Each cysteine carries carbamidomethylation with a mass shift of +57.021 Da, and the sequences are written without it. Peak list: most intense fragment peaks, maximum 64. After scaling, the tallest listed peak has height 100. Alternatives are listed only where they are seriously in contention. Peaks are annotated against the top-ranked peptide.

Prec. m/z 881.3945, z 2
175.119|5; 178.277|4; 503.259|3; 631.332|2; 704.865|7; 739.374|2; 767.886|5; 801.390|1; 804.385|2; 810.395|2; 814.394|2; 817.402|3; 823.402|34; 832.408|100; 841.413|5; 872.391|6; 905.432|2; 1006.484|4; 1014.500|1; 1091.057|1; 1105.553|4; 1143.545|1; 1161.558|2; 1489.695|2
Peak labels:
- 175.119: y1+
- 503.259: y4+
- 804.385: y7+
- 905.432: y8+
- 1006.484: y9+
- 1105.553: y10+
- 631.332: y11++
- 704.865: y12++
- 739.374: y13-H3PO4++
- 767.886: y14-H3PO4++
- 1161.558: b11-H3PO4+
- 1489.695: b14-H3PO4+
- 832.408: p-H3PO4++
- 872.391: p-H2O++
Peptide call: EGS(ph)FRVTTATEQAER [almost certain]
Calculated monoisotopic mass: 1760.7731 Da
Error: +0.8 ppm
Matched intensity: 73%
Bonds covered: 8 of 14
Residues the ladder does not order: E1-S3, A9-E11, Q12-E14

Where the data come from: Species in the dataset: Saccharomyces cerevisiae and Homo sapiens. Sample details: extract: phosphopeptides (Fe(III)-IMAC enrichment). The mass spectrometer was Orbitrap Fusion Lumos.